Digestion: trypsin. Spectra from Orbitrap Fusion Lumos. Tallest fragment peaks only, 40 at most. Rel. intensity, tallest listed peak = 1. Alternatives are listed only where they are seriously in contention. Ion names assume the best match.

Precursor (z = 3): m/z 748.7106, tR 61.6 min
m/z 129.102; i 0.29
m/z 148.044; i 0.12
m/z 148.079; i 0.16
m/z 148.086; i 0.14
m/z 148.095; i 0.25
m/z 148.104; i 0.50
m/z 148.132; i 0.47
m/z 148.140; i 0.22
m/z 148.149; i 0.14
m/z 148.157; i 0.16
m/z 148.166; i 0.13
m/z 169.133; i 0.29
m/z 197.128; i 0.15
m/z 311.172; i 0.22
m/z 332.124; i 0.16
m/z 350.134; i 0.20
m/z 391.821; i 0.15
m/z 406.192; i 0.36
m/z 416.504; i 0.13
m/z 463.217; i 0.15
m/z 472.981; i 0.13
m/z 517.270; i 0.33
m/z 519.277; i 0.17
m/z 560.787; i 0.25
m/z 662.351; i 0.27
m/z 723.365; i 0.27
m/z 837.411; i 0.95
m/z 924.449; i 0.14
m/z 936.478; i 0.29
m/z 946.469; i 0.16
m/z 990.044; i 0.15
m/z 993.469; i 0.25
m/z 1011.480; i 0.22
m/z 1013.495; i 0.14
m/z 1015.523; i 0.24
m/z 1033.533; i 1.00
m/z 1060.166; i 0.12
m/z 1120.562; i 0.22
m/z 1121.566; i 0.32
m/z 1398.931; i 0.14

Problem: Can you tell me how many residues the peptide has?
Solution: 21 residues long.

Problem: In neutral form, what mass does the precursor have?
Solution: With 1.00728 as the proton mass, (m/z − 1.00728) × 3 = 2243.110 Da.

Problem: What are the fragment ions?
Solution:
406.19	y4
519.28	y5 +L
723.37	y7 +GF
837.41	y8 +N
936.48	y9 +V
1033.53	y10 +P
517.27	y10++
1120.56	y11 +S
560.79	y11++
662.35	b6
924.45	b8 +FD
1011.48	b9 +S
129.10	y1-H2O
1015.52	y10-H2O
993.47	b9-H2O
169.13	int(PV-CO)
197.13	int(PV)
311.17	int(PVN)
350.13	int(YDA)
463.22	int(YDAI)

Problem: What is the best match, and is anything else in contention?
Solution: AKYDAIFDSLSPVNGFLSGDK
ID confidence: 99%